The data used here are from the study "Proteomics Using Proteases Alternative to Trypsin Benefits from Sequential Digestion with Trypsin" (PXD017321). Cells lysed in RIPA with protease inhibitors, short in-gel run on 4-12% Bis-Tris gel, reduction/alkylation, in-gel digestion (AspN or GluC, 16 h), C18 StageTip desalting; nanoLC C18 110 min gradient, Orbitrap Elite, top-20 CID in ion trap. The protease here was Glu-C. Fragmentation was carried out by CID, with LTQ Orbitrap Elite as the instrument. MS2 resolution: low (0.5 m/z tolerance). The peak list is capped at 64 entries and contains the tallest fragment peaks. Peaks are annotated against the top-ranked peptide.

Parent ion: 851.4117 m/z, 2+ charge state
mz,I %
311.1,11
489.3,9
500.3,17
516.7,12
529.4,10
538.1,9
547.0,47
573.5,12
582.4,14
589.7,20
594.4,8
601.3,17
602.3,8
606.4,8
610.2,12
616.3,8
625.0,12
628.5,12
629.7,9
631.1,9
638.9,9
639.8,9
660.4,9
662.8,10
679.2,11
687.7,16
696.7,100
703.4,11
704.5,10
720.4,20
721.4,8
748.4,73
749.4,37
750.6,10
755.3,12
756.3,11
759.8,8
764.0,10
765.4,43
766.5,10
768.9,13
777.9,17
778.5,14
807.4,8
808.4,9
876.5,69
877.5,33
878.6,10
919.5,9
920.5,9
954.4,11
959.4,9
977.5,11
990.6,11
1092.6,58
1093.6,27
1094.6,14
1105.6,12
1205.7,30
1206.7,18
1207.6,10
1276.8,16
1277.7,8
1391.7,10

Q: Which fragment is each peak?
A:
  311.1 y2
  610.2 y5
  954.4 y8
  500.3 b4
  601.3 b5
  748.4 b6
  876.5 b7
  977.5 b8
  1092.6 b9
  547.0 b9^2+
  1205.7 b10
  1276.8 b11
  638.9 b11^2+
  1391.7 b12
  696.7 b12^2+
  959.4 b8-H2O
  594.4 b10-H2O^2+
  720.4 a6
  602.3 b5 isotope
  749.4 b6 isotope
  877.5 b7 isotope
  1093.6 b9 isotope
  1206.7 b10 isotope
  1277.7 b11 isotope

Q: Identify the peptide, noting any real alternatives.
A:
  [Acetyl]-MIGRTFKTDIADYE, confident

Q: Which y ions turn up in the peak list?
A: y2, y5 and y8.